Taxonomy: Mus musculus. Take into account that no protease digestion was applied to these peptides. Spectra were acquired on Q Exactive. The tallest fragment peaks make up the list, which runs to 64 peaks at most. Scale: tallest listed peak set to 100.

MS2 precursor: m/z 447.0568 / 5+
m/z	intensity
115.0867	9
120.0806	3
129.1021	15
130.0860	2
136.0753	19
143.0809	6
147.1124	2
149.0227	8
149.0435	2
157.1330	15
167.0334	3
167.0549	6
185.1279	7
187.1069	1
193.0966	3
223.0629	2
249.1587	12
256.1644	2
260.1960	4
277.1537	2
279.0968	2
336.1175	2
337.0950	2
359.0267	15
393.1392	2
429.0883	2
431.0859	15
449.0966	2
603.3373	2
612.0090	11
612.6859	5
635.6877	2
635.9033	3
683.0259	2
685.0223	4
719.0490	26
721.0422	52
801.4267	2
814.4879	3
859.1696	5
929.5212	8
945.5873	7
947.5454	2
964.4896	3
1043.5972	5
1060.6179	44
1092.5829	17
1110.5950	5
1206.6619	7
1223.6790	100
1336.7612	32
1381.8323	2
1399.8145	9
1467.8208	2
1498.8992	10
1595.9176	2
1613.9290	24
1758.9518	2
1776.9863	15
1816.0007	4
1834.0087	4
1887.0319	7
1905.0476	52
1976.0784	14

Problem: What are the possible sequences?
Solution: ALAAAGYDVEKNNSRIKLGLK
Reliability: secure, 99%

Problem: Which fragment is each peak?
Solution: {"147.1124": "y1", "260.1960": "y2", "635.9033": "y11 2+", "1498.8992": "y13", "1613.9290": "y14", "1776.9863": "y15", "1834.0087": "y16", "612.0090": "y16 3+", "1905.0476": "y17", "635.6877": "y17 3+", "1976.0784": "y18", "185.1279": "b2", "256.1644": "b3", "129.1021": "y1-H2O", "130.0860": "y1-NH3", "1381.8323": "y12-H2O", "1595.9176": "y14-H2O", "1816.0007": "y16-H2O", "1887.0319": "y17-H2O", "157.1330": "a2", "336.1175": "int(GYD)", "136.0753": "immonium Y"}

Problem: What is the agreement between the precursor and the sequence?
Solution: A theoretical m/z of 447.0559 puts the error at +1.9 ppm.